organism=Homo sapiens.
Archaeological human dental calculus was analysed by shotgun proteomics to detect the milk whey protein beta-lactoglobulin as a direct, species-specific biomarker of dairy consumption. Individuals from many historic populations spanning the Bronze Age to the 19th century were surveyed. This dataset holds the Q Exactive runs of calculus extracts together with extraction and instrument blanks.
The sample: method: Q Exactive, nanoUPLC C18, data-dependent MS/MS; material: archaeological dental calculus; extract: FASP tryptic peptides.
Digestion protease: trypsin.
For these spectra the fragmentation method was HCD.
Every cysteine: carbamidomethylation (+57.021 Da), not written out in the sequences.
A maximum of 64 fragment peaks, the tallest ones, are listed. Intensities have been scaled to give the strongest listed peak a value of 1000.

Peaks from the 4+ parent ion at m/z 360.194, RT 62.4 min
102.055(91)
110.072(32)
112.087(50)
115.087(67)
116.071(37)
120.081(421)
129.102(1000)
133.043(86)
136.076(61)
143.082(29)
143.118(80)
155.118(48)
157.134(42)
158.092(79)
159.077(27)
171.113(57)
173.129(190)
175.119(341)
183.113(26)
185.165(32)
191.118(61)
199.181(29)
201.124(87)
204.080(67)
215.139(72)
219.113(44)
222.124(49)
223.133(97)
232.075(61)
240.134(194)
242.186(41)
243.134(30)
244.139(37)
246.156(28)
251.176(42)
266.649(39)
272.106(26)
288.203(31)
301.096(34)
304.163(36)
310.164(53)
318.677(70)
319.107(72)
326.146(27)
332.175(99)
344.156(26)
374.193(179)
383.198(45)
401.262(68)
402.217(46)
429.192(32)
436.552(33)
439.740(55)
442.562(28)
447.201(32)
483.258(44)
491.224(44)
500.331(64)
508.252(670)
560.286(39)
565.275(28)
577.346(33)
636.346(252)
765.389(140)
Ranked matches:
* LKCASLQ[Deamidated]KFGER, 0.99
PTMs: deamidation on Q7; Molecular formula: C62H104N18O19S; Explained intensity: 58%; Source protein: Albumin (ALB, P02768); Position in protein: 222-233
Annotated peaks: 102.055 [E immonium] | 112.087 [R-NH3 immonium] | 120.081 [F immonium] | 133.043 [C(cam) immonium] | 158.092 [y1-NH3] | 159.077 [internal-AS] | 173.129 [internal-SL-CO] | 175.119 [y1] | 183.113 [internal-SL-H2O] | 201.124 [internal-SL] | 204.080 [internal-CA-CO] | 215.139 [internal-LQ[Deamidated]-CO] | 232.075 [internal-CA] | 242.186 [b2] | 243.134 [internal-LQ[Deamidated]] | 301.096 [internal-CAS-H2O] | 304.163 [y2] | 310.164 [y5-NH3(2+)] | 318.677 [y5(2+)] | 319.107 [internal-CAS] | 344.156 [y3-NH3] | 374.193 [y6-H2O(2+)] | 383.198 [y6(2+)] | 402.217 [b3] | 439.740 [y7(2+)] | 447.201 [internal-KCAS] | 483.258 [y8(2+)] | 491.224 [y4-NH3] | 508.252 [y4] | 560.286 [b5] | 636.346 [y5] | 765.389 [y6]